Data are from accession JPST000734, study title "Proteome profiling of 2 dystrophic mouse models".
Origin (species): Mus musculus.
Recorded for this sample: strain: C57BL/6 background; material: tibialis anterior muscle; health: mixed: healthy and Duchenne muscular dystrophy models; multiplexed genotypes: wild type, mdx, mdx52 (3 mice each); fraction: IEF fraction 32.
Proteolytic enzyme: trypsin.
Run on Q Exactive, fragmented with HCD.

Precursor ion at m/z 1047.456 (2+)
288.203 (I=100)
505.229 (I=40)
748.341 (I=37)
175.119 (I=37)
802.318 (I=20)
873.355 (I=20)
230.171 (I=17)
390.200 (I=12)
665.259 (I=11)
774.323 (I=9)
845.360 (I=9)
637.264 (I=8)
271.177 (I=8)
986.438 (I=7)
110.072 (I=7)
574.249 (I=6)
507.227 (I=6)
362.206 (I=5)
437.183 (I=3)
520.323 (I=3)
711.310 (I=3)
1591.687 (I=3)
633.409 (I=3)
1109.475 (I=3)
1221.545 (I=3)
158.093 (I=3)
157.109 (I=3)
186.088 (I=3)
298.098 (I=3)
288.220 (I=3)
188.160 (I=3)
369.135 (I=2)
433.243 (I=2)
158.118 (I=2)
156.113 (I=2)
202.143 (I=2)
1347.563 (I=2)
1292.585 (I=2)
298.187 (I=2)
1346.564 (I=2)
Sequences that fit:
1) (tmt)-C(cam)DC(cam)HALGSTN(deam)GQC(cam)DIR: 0.98
Cleavages seen: 9 of 15 | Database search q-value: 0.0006 | Protein match: Laminin subunit gamma-1 (Lamc1, P02468) | Position in protein: 933-948 | Protein's organism: Mus musculus | Neutral mass: 2092.897 Da
Interpreted peaks: 175.119 = y1 | 288.203 = y2 | 748.341 = y6 | 1221.545 = y11 | 1292.585 = y12 | 390.200 = b1 | 505.229 = b2 | 665.259 = b3 | 802.318 = b4 | 873.355 = b5 | 986.438 = b6 | 1346.564 = b10 | 157.109 = y1-H2O | 158.093 = y1-NH3 | 271.177 = y2-NH3 | 845.360 = y7-H2O | 362.206 = a1 | 637.264 = a3 | 774.323 = a4 | 186.088 = internal-GQ | 298.098 = internal-C(cam)H | 369.135 = internal-C(cam)HA | 110.072 = H immonium | 230.171 = cleaved tag | 1347.563 = b10 isotope